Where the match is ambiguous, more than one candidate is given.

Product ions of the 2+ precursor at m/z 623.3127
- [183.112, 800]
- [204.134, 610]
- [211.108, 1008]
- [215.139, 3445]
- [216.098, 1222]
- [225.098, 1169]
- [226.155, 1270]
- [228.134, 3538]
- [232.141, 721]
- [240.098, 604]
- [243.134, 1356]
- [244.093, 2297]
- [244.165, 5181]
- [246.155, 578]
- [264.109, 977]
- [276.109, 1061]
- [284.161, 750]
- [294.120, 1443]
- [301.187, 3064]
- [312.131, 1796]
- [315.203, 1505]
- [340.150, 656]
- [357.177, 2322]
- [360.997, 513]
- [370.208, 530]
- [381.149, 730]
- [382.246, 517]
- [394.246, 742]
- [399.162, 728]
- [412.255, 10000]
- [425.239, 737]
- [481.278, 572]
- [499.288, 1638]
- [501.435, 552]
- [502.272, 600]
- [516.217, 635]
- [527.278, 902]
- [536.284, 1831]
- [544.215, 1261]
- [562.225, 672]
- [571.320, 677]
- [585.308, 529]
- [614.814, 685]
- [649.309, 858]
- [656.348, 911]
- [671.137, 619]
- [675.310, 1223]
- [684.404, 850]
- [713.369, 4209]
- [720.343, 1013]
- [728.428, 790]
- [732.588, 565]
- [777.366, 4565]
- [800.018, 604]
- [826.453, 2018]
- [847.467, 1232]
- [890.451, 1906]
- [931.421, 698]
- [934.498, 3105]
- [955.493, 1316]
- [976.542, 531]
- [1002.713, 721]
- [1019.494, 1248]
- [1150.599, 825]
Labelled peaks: y2-H2O (226.155) | y2 (244.165) | b3-H2O (294.120) | b3 (312.131) | y3 (315.203) | internal IQQ (370.208) | b4-H2O (381.149) | b4 (399.162) | y9-H2O++ (527.278) | y9++ (536.284) | b5-H2O (544.215) | b5 (562.225) | y5 (571.320) | b6 (675.310) | y6 (684.404) | y7 (847.467) | b8 (931.421) | y8 (934.498)
Best candidate: SSHSYIQQAPK
Chance of being right: 99%
Modifications: none | Elemental formula: C54H84N16O18 | Calculated monoisotopic mass: 1244.6149 Da | Share of listed intensity explained: 28% | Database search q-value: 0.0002 | Protein match: SPOR domain-containing protein (CT1827, Q8KBG0) | Species: Chlorobaculum tepidum | Precursor neutral mass: 1244.611 Da | Cleavage: one end was not made by the enzyme | Order not fixed by the main ion series: P10-K11

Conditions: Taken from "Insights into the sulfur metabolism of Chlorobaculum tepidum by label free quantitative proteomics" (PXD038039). Species of origin: Chlorobaculum tepidum TLS. The sample: material: whole cell lysate; time: 40 hours post incubation. The protease used was trypsin. The fragmentation method was HCD.